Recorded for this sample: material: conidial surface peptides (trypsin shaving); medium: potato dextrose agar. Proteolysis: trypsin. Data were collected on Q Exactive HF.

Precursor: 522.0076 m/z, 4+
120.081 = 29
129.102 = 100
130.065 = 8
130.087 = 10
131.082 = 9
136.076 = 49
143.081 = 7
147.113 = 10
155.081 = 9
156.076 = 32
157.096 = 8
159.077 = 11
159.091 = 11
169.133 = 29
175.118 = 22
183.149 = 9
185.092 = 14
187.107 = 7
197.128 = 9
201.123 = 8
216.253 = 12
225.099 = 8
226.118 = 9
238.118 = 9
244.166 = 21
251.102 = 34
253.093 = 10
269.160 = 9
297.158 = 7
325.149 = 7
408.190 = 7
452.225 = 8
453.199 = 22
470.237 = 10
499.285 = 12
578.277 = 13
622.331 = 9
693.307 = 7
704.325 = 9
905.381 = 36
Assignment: QAAAAGLGVSASPVPDDHHER
Probability: 90%
Elemental formula: C87H137N29O31; Intensity explained: 21%; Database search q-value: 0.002; Precursor neutral mass: 2084.001 Da
Labelled peaks:
120.081 = 29 none
129.102 = 100 none
130.065 = 8 none
130.087 = 10 none
131.082 = 9 none
136.076 = 49 none
143.081 = 7 none
147.113 = 10 none
155.081 = 9 none
156.076 = 32 none
157.096 = 8 none
159.077 = 11 none
159.091 = 11 none
169.133 = 29 none
175.118 = 22 y1+
183.149 = 9 none
185.092 = 14 none
187.107 = 7 none
197.128 = 9 none
201.123 = 8 none
216.253 = 12 none
225.099 = 8 none
226.118 = 9 none
238.118 = 9 none
244.166 = 21 none
251.102 = 34 none
253.093 = 10 none
269.160 = 9 none
297.158 = 7 none
325.149 = 7 b4-NH3+
408.190 = 7 none
452.225 = 8 b6-H2O+
453.199 = 22 y7++
470.237 = 10 b6+
499.285 = 12 none
578.277 = 13 y4+
622.331 = 9 b8-H2O+
693.307 = 7 y5+
704.325 = 9 none
905.381 = 36 y7+